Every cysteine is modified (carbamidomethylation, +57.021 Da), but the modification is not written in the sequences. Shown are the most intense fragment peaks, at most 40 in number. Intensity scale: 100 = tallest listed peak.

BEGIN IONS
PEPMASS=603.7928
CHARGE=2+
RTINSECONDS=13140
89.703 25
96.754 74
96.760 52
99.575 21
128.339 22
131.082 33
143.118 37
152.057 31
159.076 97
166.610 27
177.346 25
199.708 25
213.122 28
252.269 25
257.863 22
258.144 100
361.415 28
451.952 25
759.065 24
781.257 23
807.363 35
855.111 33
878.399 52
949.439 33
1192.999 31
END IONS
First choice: SAVAASNLDCAK (good)
PTMs: only the fixed ones | Chemical formula: C48H83N15O19S | Calculated mass: 1205.5710 Da | Error: +0.0 ppm | Explained intensity: 38% | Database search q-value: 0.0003 | Protein match: ATP-citrate synthase (TRIADDRAFT_22398, B3RQH9) | Order taken from the database: S1-A2, S6-K12
Peak labels: a2 (131.08), b2 (159.08), b3 (258.14), y7 (807.36), y8 (878.40), y9 (949.44)

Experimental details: In terms of species, the sample is from Trichoplax sp. H2. Experimental condition: material: whole animals. The proteins underwent trypsin digestion. Which instrument and fragmentation? Q Exactive and HCD.